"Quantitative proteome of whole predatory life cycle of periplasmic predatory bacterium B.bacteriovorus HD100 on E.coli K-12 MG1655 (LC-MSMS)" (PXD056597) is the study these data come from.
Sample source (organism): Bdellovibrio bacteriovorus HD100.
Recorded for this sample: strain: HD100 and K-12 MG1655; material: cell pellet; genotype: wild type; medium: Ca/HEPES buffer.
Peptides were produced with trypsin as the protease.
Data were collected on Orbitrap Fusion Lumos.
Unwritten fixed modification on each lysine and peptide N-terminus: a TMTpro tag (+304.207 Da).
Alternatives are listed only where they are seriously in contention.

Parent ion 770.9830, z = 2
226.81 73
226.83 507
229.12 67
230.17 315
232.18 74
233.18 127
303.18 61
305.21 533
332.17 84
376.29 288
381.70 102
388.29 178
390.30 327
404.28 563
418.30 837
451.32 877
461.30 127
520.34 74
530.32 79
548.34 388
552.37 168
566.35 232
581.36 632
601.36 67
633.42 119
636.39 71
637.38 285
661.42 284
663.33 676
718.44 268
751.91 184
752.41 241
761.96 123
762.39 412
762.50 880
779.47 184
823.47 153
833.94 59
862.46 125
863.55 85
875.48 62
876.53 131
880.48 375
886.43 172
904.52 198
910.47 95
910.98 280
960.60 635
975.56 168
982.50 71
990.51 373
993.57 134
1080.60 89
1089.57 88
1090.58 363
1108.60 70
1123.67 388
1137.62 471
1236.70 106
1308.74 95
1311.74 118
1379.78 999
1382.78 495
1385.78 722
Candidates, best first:
1. IYPTPLTK (confidence 0.99)
Theoretical neutral mass: 1539.9522 Da; Error: -0.5 ppm; Share of listed intensity explained: 31%; Bonds covered: 6 of 7; Protein's organism: Bdellovibrio bacteriovorus
Assignments: 305.21 is intact tag | 390.30 is a1 | 418.30 is b1 | 451.32 is y1 | 552.37 is y2 | 581.36 is b2 | 762.50 is y4 | 779.47 is b4 | 863.55 is y5 | 960.60 is y6 | 1123.67 is y7
Probably co-isolated: ENDVIDVVAPGYPSKPEEVEGAR, charge 4, m/z 770.41; its peaks: 303.18 is y3 | 663.33 is b3 | 762.39 is b4 | 875.48 is b5 | 886.43 is y8 | 990.51 is b6 | 1089.57 is b7